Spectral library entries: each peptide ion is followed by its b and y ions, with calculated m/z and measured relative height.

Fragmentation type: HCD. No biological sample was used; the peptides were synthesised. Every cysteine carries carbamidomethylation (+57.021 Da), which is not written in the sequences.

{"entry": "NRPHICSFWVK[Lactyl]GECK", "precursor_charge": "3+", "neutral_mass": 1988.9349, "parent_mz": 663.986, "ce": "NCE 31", "m_z": [147.11,253.14,307.14,309.68,396.70,436.19,489.74,493.21,505.26,506.74,618.35,686.80,749.37,777.89,922.42,1125.54,1683.81], "int": [999,321,129,136,211,23,67,185,492,26,282,36,59,70,44,54,17], "ion": ["y1","b4++","y2","b5++","y6++","y3","y7++","y4","b4","b8++","b5","y10++","b11++","b12++","b14++","y8","b13"]}

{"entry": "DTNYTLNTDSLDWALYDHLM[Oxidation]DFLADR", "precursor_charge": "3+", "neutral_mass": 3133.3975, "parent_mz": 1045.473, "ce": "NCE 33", "m_z": [175.12,217.08,290.15,311.17,331.12,361.18,474.27,494.19,621.34,736.36,883.40,891.42,948.93,996.48,1048.99,1133.54,1157.03,1214.05,1248.57,1411.63,1524.72,1595.75], "int": [817,655,126,273,895,207,203,288,999,215,257,259,182,376,126,495,156,203,335,422,426,208], "ion": ["y1","b2","y2","y5++","b3","y3","y4","b4","y5","y6","y7","y14++","y15++","y8","y17++","y9","y19++","y20++","y10","y11","y12","y13"]}

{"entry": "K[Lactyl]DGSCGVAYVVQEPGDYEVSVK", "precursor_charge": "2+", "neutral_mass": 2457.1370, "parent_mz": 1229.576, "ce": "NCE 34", "m_z": [147.11,316.15,333.21,373.17,432.28,561.32,620.23,724.39,993.49,1122.53,1349.66,1448.73], "int": [124,273,255,150,208,105,145,398,999,187,190,170], "ion": ["y1","b2","y3","b3","y4","y5","b5","y6","y9","y10","y12","y13"]}

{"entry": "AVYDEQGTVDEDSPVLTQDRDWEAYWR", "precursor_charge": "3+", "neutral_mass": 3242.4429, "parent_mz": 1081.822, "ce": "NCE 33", "m_z": [171.11,175.12,910.42,917.95,961.46,1083.50,1141.01,1190.55,1269.58], "int": [231,389,235,270,999,242,556,500,483], "ion": ["b2","y1","y6","y14++","y15++","y17++","y18++","y19++","y21++"]}

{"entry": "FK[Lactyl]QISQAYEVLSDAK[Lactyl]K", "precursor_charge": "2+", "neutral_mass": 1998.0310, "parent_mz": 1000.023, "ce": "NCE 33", "m_z": [147.11,347.23,348.19,418.27,476.25,533.29,589.33,620.32,733.41,791.39,832.48,875.46,961.52,1124.58,1195.62,1323.68,1410.71,1523.80,1651.85,1652.82], "int": [133,233,999,209,740,136,64,415,340,47,185,76,190,284,269,181,551,187,109,115], "ion": ["y1","y2","b2","y3","b3","y4","b4","y5","y6","b13++","y7","b7","y8","y9","y10","y11","y12","y13","y14","b14"]}

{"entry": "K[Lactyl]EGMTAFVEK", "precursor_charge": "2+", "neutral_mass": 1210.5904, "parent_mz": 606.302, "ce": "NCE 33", "m_z": [147.11,276.16,330.17,375.22,387.19,419.19,522.29,593.33,690.31,694.38,825.42,837.38,882.44,1011.48,1065.49], "int": [673,185,265,268,226,31,163,93,76,184,115,348,999,369,103], "ion": ["y1","y2","b2","y3","b3","b7++","y4","y5","b6","y6","y7","b7","y8","y9","b9"]}

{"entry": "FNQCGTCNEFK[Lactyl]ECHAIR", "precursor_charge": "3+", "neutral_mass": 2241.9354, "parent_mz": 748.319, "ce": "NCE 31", "m_z": [175.12,262.12,288.20,328.67,359.24,390.18,496.30,566.78,607.23,631.30,708.28,768.34,1111.39], "int": [999,335,252,183,190,79,143,89,21,40,16,57,32], "ion": ["y1","b2","y2","y5++","y3","b3","y4","y8++","b5","y9++","b6","y11++","b9"]}

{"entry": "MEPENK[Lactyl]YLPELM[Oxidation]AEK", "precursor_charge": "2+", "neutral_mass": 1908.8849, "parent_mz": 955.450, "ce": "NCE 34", "m_z": [147.11,261.09,347.19,494.23,607.31,833.41,946.49,1109.55], "int": [109,160,170,144,179,999,328,291], "ion": ["y1","b2","y3","y4","y5","y7","y8","y9"]}

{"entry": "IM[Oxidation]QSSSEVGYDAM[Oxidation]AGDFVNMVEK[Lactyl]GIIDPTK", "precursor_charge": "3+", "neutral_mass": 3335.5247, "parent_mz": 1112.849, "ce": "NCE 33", "m_z": [147.11,248.16,261.13,345.21,389.19,460.24,476.22,563.25,573.32,686.41,743.43,779.32,878.39,935.41,943.55,1072.59,1098.48,1171.66,1213.50,1284.54,1302.70,1416.74,1515.81,1662.88,1834.93], "int": [134,137,98,999,100,646,105,90,384,108,576,151,262,147,246,478,111,376,93,143,147,461,136,59,75], "ion": ["y1","y2","b2","y3","b3","y4","b4","b5","y5","y6","y7","b7","b8","b9","y8","y9","b10","y10","b11","b12","y11","y12","y13","y14","y16"]}